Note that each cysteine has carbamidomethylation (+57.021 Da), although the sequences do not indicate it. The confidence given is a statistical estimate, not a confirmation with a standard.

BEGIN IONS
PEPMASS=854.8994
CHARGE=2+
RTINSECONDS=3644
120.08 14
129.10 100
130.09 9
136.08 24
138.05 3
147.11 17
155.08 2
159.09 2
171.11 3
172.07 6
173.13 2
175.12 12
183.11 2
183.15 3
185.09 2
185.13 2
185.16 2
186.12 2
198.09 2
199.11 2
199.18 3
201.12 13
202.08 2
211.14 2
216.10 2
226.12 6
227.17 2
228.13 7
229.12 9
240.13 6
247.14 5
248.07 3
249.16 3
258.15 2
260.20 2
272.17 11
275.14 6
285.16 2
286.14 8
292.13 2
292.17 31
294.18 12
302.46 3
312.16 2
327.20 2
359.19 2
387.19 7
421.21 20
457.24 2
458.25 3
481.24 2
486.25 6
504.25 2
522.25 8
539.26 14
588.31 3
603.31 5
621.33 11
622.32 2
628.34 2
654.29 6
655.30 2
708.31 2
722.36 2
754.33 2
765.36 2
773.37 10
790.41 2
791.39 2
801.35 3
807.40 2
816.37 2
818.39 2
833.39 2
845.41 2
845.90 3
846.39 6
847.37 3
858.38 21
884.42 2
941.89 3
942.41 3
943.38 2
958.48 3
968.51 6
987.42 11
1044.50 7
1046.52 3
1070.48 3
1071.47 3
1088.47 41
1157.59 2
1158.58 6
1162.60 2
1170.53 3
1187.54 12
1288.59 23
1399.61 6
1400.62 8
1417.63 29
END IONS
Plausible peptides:
#1 YKETVTEGFDNMFK | very high, 99%
Modified residues: none; Elemental formula: C77H113N17O25S; Mass error: +1.7 ppm; Backbone bonds with an ion: 12 of 13; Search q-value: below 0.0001
Marked peaks:
| m/z | ion |
|---|---|
| 147.11 | y1 |
| 294.18 | y2 |
| 539.26 | y4 |
| 654.29 | y5 |
| 801.35 | y6 |
| 858.38 | y7 |
| 987.42 | y8 |
| 1088.47 | y9 |
| 1187.54 | y10 |
| 1288.59 | y11 |
| 1417.63 | y12 |
| 773.37 | y13++ |
| 292.17 | b2 |
| 421.21 | b3 |
| 522.25 | b4 |
| 621.33 | b5 |
| 1170.53 | b10 |
| 708.31 | b12++ |
| 129.10 | y1-H2O |
| 130.09 | y1-NH3 |
| 1399.61 | y12-H2O |
| 275.14 | b2-NH3 |
| 504.25 | b4-H2O |
| 603.31 | b5-H2O |
| 173.13 | internal TV-CO |
| 183.11 | internal TV-H2O |
| 201.12 | internal TV |
| 240.13 | internal KE-H2O |
| 258.15 | internal KE |
| 359.19 | internal KET |
| 387.19 | internal VTEG |
| 120.08 | imm. F |
| 136.08 | imm. Y |
| 1400.62 | y12-H2O iso1 |

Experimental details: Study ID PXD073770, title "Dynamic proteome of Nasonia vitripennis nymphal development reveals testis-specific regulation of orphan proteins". Origin (species): Nasonia vitripennis. Proteolytic enzyme: trypsin. The instrument in this experiment was Q Exactive HF.